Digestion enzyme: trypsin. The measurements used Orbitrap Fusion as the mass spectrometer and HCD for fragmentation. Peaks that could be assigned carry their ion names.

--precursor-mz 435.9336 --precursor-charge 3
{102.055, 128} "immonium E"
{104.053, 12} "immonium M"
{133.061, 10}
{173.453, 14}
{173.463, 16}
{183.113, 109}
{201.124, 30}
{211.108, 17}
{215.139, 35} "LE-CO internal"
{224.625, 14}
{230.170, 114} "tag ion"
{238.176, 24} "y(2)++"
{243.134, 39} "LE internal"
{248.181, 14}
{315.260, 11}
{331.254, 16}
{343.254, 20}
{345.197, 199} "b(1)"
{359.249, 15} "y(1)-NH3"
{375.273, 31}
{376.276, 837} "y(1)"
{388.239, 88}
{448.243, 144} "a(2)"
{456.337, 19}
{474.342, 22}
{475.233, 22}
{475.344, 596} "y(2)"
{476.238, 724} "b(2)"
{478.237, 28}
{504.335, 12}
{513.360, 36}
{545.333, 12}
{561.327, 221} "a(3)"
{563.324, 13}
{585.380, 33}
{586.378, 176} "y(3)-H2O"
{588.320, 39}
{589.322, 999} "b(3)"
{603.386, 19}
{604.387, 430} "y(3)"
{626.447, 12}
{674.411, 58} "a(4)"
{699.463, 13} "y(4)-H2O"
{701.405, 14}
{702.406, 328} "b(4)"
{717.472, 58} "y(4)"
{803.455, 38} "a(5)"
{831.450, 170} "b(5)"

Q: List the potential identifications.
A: (+229.16)-DMLLEVK(+229.16)
Match probability: 99%

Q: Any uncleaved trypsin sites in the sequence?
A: No missed sites.